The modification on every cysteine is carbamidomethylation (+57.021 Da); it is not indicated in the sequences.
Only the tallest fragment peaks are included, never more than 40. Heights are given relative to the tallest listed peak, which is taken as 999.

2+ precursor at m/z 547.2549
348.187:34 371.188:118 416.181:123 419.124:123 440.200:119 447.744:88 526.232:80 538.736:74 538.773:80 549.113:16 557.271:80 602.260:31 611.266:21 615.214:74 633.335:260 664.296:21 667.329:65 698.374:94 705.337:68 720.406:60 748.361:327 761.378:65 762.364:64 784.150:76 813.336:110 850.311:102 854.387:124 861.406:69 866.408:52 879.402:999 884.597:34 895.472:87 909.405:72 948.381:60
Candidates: {"DVMDN[Deamidated]GKWK": "30%"}
Measured neutral mass: 1092.495 Da
Matched peaks: 416.181 = int(DN[Deamidated]GK), 419.124 = int(MDN[Deamidated]G), 440.200 = y7²⁺, 538.736 = p-NH3²⁺, 615.214 = b6-H2O, 633.335 = y5, 748.361 = y6, 861.406 = y7-H2O, 879.402 = y7

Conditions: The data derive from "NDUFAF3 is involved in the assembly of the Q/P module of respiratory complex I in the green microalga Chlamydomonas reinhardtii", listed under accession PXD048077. Organism: Chlamydomonas reinhardtii. For digestion, trypsin was used. Instrument for these spectra: Q Exactive.